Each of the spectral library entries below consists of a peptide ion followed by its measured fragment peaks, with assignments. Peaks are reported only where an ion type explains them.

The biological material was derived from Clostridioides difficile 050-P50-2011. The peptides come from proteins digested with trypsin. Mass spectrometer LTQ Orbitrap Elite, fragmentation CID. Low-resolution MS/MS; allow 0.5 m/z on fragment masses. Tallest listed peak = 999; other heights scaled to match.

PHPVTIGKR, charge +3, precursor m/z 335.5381
235.12 [284] "b(2)"
303.46 [96] "y(8)^3 or y(2)"
329.83 [125] "p-H2O^3"
360.26 [51] "y(3)"
385.96 [999] "y(7)^2"
454.57 [171] "y(8)^2"
574.38 [41] "y(5)"
Reliability: fairly high

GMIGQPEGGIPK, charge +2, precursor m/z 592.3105
244.14 [145] "y(2)"
302.07 [105] "b(3)"
359.25 [50] "b(4)"
413.28 [23] "y(8)^2"
459.31 [44] "a(5)"
469.16 [27] "b(5)-H2O"
470.25 [115] "b(5)-NH3"
471.28 [57] "y(5)"
487.25 [293] "b(5)"
488.19 [50] "b(5) 13C"
498.45 [446] "y(10)^2"
556.31 [29] "a(6)"
697.42 [999] "y(7)"
698.41 [306] "y(7) 13C"
713.41 [32] "b(7)"
825.47 [82] "y(8)"
826.59 [41] "y(8) 13C"
882.46 [342] "y(9)"
883.49 [133] "y(9) 13C"
922.44 [22] "b(10)-H2O"
923.49 [28] "b(10)-NH3"
940.47 [256] "b(10)"
941.49 [94] "b(10) 13C"
995.61 [56] "y(10)"
996.61 [24] "y(10) 13C"
Reliability: high

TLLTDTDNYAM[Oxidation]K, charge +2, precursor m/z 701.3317
215.15 [135] "b(2)"
328.27 [135] "b(3)"
411.29 [115] "b(4)-H2O"
429.34 [97] "b(4)"
528.39 [81] "y(4)"
585.38 [502] "y(10)-H2O^2"
594.28 [790] "y(10)^2"
642.46 [193] "y(5)"
645.39 [75] "b(6)"
692.18 [999] "p-H2O^2"
757.42 [257] "y(6)"
758.40 [89] "y(6) 13C"
858.39 [226] "y(7)"
859.37 [130] "y(7) 13C"
973.52 [499] "y(8)"
974.42 [168] "y(8) 13C"
1037.59 [109] "b(9)"
1056.46 [82] "y(9)-H2O"
1074.52 [936] "y(9)"
1075.50 [360] "y(9) 13C"
1187.59 [458] "y(10)"
1188.56 [195] "y(10) 13C"
1255.61 [95] "b(11)"
Reliability: high